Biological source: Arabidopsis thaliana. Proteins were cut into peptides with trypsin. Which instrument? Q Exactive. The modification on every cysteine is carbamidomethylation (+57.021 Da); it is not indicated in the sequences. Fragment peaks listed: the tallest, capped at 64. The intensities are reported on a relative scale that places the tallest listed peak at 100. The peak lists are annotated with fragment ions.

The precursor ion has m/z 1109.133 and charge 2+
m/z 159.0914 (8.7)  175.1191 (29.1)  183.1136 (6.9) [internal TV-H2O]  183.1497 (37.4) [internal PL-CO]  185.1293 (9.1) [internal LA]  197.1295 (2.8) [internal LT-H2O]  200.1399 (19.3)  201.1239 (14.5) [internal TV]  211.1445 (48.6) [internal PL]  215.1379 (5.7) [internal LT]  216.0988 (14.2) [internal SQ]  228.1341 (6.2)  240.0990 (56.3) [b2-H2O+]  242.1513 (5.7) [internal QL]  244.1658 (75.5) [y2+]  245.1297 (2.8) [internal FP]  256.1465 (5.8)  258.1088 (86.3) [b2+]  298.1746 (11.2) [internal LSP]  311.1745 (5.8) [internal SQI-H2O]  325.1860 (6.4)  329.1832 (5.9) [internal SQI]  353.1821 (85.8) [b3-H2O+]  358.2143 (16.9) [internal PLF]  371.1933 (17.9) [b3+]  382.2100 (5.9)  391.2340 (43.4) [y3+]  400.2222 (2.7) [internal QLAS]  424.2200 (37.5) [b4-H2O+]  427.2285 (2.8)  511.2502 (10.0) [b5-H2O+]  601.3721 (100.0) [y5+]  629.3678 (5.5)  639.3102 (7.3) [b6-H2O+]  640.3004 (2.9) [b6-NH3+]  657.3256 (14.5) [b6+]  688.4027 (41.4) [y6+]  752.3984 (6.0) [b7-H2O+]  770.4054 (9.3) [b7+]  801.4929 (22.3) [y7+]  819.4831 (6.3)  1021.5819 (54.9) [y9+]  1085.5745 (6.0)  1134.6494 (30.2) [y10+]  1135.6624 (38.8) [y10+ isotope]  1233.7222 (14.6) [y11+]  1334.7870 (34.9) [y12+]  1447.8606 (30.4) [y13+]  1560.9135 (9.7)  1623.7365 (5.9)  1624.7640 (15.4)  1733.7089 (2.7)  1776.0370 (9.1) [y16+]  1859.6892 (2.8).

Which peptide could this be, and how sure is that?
{"EQLASQILTVLGYLSPLFPK": 0.99}

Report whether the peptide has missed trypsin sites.
Missed sites: 0.

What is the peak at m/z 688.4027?
m/z 688.4027, ion y6+, the last 6 residues (SPLFPK), charge 1+.